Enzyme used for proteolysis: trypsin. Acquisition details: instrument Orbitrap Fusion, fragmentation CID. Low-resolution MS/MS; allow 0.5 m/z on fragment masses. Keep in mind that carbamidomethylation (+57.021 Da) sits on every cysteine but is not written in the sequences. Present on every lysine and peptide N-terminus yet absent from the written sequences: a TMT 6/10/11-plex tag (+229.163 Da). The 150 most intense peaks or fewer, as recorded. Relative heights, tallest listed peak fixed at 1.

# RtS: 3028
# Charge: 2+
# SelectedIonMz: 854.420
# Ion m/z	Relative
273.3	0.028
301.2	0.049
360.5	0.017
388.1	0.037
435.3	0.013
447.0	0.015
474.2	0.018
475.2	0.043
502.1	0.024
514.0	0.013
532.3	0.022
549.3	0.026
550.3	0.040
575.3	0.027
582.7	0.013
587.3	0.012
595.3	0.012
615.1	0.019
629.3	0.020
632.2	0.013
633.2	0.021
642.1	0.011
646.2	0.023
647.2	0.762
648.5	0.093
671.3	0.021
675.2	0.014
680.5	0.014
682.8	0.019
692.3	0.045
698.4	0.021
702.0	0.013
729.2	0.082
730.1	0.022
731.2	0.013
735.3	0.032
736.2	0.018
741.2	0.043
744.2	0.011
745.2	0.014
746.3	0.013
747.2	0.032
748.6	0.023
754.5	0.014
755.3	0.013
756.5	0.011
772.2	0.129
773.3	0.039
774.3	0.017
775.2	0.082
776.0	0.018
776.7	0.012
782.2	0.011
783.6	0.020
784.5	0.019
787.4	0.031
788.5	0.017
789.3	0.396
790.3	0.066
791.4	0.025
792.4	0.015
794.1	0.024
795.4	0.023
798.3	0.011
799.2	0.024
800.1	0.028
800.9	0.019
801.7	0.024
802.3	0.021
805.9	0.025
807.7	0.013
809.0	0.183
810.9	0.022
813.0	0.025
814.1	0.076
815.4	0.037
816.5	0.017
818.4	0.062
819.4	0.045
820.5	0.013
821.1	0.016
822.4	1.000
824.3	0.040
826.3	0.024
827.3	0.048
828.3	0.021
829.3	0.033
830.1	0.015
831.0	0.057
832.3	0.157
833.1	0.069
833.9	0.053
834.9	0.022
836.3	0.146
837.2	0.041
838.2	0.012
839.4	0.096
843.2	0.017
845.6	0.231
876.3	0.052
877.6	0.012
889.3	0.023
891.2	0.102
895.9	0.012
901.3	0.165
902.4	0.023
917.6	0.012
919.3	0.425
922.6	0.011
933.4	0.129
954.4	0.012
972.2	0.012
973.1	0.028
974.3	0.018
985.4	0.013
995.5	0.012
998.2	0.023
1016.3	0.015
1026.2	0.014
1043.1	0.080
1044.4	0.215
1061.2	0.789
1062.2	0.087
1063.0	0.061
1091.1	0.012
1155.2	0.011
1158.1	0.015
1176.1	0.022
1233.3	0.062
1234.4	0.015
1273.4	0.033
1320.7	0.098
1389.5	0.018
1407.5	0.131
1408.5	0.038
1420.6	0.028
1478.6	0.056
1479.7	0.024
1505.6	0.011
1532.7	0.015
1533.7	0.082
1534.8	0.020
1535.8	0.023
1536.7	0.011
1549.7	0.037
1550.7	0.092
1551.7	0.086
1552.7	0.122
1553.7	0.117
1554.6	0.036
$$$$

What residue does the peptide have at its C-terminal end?
Arginine, written R.

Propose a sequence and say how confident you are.
ASSGDQGSPPCFLR (confidence 99%)

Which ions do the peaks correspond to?
1061.2 y9 | 647.2 b5 | 919.3 b8 | 789.3 y6 | 845.6 precursor-H2O++ | 1044.4 y9-NH3 | 901.3 b8-H2O | 832.3 b7 | 1407.5 y13 | 933.4 y8 | 1062.2 y9 13C | 775.2 b6 | 1533.7 b13 | 833.1 b7 13C | 790.3 y6 13C | 876.3 y7 | 301.2 b1 | 692.3 y5 | 475.2 b3 | 1408.5 y13 13C | 388.1 b2 | 1273.4 b11 | 747.2 a6 | 1420.6 b12 | 532.3 b4 | 1534.8 b13 13C | 629.3 b5-H2O | 776.0 b6 13C

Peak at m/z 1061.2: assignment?
The signal at m/z 1061.2 corresponds to y9, namely the last 9 residues (QGSPPCFLR), charge 1+.

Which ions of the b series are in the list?
b1, b2, b3, b4, b5, b6, b7, b8, b11, b12 and b13.